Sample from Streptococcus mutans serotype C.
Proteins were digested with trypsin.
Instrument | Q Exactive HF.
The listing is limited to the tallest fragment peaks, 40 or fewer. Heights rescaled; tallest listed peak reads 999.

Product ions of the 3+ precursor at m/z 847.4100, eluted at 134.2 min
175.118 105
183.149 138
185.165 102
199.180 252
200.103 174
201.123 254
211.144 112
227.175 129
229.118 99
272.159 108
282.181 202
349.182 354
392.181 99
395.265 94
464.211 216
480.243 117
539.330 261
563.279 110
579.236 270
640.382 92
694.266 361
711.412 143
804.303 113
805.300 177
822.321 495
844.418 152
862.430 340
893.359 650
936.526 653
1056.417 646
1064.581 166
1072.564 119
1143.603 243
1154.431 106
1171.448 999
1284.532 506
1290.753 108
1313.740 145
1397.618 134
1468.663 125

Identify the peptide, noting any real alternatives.
SLAQYLDAPIAIIDYAQDDDSSR
Match probability: 99%

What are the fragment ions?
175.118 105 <y1>
183.149 138 <internal-PI-CO>
185.165 102 <unassigned>
199.180 252 <internal-II-CO>
200.103 174 <internal-AQ>
201.123 254 <b2>
211.144 112 <internal-PI>
227.175 129 <internal-II>
229.118 99 <internal-LD>
272.159 108 <b3>
282.181 202 <internal-API>
349.182 354 <y3>
392.181 99 <internal-YLD>
395.265 94 <internal-PIAI>
464.211 216 <y4>
480.243 117 <unassigned>
539.330 261 <unassigned>
563.279 110 <b5>
579.236 270 <y5>
640.382 92 <unassigned>
694.266 361 <y6>
711.412 143 <unassigned>
804.303 113 <y7-H2O>
805.300 177 <y7-NH3>
822.321 495 <y7>
844.418 152 <b8-H2O>
862.430 340 <b8>
893.359 650 <y8>
936.526 653 <unassigned>
1056.417 646 <y9>
1064.581 166 <unassigned>
1072.564 119 <b10>
1143.603 243 <b11>
1154.431 106 <y10-NH3>
1171.448 999 <y10>
1284.532 506 <y11>
1290.753 108 <unassigned>
1313.740 145 <unassigned>
1397.618 134 <y12>
1468.663 125 <y13>

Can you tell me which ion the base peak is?
For m/z 1171.448, the assignment is y10: the last 10 residues (DYAQDDDSSR), charge 1+.

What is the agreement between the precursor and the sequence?
Using the theoretical m/z of 847.4099, one obtains an error of +0.1 ppm.

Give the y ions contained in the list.
y1, y3, y4, y5, y6, y7, y8, y9, y10, y11, y12 and y13.

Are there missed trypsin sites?
No site was missed.